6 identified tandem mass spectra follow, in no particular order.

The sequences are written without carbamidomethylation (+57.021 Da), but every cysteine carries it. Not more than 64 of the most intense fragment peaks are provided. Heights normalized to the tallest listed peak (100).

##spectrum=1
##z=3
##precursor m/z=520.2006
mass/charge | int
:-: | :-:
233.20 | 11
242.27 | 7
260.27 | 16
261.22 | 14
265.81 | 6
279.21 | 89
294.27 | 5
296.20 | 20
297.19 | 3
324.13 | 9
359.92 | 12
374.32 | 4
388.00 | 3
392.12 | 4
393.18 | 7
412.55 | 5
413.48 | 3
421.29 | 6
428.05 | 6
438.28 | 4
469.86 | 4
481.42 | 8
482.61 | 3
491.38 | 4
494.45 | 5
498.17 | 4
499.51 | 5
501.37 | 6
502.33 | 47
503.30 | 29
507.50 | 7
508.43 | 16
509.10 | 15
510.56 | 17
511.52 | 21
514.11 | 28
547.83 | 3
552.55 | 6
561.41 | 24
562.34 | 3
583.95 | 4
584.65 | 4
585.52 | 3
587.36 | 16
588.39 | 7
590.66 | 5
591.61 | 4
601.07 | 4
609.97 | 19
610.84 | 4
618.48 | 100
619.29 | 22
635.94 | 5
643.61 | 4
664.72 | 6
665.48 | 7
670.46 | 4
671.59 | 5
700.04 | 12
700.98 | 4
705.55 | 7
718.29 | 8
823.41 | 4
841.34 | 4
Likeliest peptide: CYNCNEMGHFAR
Posterior probability: 90%
Competing matches: n/a
Modifications: only the fixed ones | Formula: C63H91N21O20S3 | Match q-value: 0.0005 | From protein: CCHC-type domain-containing protein (A0A8W8M8M9) | Taxon: Magallana gigas
Ion assignments: [(618.48, "y10++"), (561.41, "y9++"), (296.20, "a2"), (587.36, "y5"), (700.04, "y11++"), (359.92, "y6++"), (324.13, "b2"), (718.29, "y6"), (393.18, "y3"), (588.39, "y5 isotope"), (841.34, "b6"), (438.28, "b3")]

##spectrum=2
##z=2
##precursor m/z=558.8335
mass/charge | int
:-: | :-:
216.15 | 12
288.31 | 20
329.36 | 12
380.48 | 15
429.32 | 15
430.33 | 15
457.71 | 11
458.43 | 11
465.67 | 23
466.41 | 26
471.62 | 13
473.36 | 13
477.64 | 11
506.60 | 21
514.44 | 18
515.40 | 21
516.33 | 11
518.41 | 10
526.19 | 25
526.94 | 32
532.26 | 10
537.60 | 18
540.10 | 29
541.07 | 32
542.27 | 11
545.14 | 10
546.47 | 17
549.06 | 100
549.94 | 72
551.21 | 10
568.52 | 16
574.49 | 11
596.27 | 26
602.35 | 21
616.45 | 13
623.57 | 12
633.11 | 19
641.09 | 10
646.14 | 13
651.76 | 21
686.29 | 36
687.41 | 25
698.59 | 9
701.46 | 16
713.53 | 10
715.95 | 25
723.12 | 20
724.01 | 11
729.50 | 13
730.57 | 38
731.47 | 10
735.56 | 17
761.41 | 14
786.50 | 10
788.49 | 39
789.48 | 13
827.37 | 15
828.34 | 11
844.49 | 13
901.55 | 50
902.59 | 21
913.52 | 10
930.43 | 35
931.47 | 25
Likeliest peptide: SKLSVGDLIGK
Posterior probability: 99%
Competing matches: n/a
Modifications: none | Formula: C49H89N13O16 | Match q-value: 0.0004
Ion assignments: [(901.55, "y9"), (788.49, "y8"), (515.40, "b5 or y10++"), (602.35, "y6"), (902.59, "y9 isotope"), (701.46, "y7"), (430.33, "y4"), (789.48, "y8 isotope"), (216.15, "b2"), (329.36, "b3"), (913.52, "b9")]

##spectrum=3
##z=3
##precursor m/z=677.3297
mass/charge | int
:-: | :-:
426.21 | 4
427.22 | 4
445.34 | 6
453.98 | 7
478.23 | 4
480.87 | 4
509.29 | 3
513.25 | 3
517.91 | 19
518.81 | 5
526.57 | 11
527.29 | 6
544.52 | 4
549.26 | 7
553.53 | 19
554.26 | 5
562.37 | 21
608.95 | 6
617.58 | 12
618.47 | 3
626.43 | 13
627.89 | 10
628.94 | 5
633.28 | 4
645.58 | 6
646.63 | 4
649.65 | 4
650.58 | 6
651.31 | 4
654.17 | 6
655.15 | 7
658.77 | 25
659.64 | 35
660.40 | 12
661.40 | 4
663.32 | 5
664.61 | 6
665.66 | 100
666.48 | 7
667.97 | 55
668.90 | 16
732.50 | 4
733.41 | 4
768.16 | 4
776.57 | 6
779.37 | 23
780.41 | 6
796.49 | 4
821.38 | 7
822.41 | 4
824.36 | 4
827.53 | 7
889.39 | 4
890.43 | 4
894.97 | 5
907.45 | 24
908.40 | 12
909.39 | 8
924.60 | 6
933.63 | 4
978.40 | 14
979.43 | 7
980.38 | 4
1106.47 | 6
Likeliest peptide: QLTHTSQQQAQTEATTEK
Posterior probability: 99%
Competing matches: n/a
Modifications: none | Formula: C82H136N26O34 | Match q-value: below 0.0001
Ion assignments: [(667.97, "b12-H2O++"), (907.45, "y8"), (779.37, "y7"), (562.37, "b10++"), (517.91, "b9-H2O++"), (553.53, "b10-H2O++ or y10++"), (978.40, "y9"), (626.43, "b11++"), (617.58, "b11-H2O++ or y11++"), (908.40, "y8 isotope"), (526.57, "b9++"), (979.43, "y9 isotope"), (549.26, "y5"), (780.41, "y7 isotope"), (1106.47, "y10"), (894.97, "y16++"), (478.23, "y4"), (889.39, "y8-H2O"), (651.31, "b6-NH3"), (796.49, "b7")]

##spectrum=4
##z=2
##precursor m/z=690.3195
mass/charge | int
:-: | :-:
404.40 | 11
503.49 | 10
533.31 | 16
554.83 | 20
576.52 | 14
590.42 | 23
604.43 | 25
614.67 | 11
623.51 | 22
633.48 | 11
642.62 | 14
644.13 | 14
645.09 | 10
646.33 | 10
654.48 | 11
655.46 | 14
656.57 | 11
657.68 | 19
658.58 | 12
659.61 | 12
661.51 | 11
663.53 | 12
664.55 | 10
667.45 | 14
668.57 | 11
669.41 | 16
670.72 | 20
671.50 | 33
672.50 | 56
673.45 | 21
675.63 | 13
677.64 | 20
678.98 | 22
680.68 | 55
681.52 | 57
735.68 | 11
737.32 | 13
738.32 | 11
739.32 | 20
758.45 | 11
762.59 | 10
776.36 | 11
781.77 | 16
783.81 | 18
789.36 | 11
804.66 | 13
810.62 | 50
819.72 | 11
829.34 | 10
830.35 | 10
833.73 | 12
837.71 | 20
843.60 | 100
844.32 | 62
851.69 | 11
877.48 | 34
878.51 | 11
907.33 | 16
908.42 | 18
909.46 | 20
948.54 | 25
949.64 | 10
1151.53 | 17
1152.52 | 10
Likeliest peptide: EAACACIAELGSK
Posterior probability: 99%
Competing matches: n/a
Modifications: only the fixed ones | Formula: C55H94N16O21S2 | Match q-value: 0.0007
Ion assignments: [(681.52, "precursor-H2O++"), (877.48, "y8"), (604.43, "y6"), (948.54, "y9"), (590.42, "y11++"), (554.83, "y10++"), (533.31, "y5"), (404.40, "y4"), (776.36, "b7"), (878.51, "y8 isotope"), (949.64, "y9 isotope"), (829.34, "b8-H2O")]

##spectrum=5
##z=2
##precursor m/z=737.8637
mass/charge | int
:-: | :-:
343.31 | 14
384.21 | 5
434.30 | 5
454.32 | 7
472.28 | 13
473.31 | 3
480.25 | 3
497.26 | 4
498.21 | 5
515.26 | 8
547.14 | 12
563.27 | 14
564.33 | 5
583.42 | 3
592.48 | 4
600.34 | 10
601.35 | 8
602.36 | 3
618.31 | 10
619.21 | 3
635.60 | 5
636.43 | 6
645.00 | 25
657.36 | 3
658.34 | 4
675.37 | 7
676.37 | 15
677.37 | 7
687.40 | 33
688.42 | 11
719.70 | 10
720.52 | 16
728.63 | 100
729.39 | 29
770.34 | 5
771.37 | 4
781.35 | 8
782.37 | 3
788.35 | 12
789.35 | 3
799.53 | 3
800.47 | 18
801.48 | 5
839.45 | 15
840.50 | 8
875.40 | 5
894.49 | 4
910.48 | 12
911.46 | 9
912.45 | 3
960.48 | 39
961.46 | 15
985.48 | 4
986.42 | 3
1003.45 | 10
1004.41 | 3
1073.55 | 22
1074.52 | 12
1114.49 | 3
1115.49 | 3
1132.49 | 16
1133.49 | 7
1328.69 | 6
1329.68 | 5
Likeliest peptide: GESQLCLSQEPVK
Posterior probability: 99%
Competing matches: n/a
Modifications: only the fixed ones | Formula: C61H103N17O23S | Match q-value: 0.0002
Ion assignments: [(728.63, "precursor-H2O++"), (960.48, "y8"), (687.40, "y6"), (645.00, "y11++"), (1073.55, "y9"), (800.47, "y7"), (1132.49, "b10"), (961.46, "y8 isotope"), (343.31, "y3"), (472.28, "y4"), (1074.52, "y9 isotope"), (788.35, "b7"), (688.42, "y6 isotope"), (1003.45, "b9"), (600.34, "y5"), (515.26, "b5"), (675.37, "b6"), (1133.49, "b10 isotope"), (454.32, "y4-H2O"), (1328.69, "b12"), (1329.68, "b12 isotope"), (770.34, "b7-H2O"), (384.21, "b4-H2O"), (498.21, "b5-NH3"), (875.40, "b8"), (801.48, "y7 isotope"), (497.26, "b5-H2O"), (658.34, "b6-NH3"), (985.48, "b9-H2O"), (789.35, "b7 isotope"), (1114.49, "b10-H2O"), (1004.41, "b9 isotope"), (657.36, "b6-H2O"), (473.31, "y4 isotope")]

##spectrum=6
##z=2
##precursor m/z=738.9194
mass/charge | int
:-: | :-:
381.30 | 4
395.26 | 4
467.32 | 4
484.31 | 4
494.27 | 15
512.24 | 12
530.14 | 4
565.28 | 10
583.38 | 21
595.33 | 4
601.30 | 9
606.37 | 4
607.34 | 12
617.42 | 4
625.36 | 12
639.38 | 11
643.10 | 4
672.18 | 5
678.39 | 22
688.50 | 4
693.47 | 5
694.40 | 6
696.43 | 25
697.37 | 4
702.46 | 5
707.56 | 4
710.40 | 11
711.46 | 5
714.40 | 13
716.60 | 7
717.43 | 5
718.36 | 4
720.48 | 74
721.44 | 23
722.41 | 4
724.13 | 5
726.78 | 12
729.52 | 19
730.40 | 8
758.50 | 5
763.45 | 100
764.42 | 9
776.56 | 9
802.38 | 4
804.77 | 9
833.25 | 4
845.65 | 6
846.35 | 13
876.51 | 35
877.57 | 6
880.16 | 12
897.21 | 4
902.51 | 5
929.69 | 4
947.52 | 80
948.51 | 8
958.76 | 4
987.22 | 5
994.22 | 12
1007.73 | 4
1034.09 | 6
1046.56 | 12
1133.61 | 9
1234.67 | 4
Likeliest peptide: ETLSVALPASFLTK
Posterior probability: 90%
Competing matches: n/a
Modifications: none | Formula: C68H113N15O21 | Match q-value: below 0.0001
Ion assignments: [(763.45, "y7"), (947.52, "y9"), (876.51, "y8"), (696.43, "b7-H2O"), (583.38, "b6-H2O"), (714.40, "b7"), (512.24, "b5-H2O"), (1046.56, "y10"), (764.42, "y7 isotope"), (1133.61, "y11"), (601.30, "b6"), (948.51, "y9 isotope"), (877.57, "y8 isotope"), (530.14, "b5"), (697.37, "b7-H2O isotope"), (595.33, "y5")]

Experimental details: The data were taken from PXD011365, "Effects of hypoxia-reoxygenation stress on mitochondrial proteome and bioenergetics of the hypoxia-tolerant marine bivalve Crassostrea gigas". The sample was obtained from Magallana gigas. Proteolysis was carried out with trypsin. Expect fragment mass errors of up to 0.5 m/z.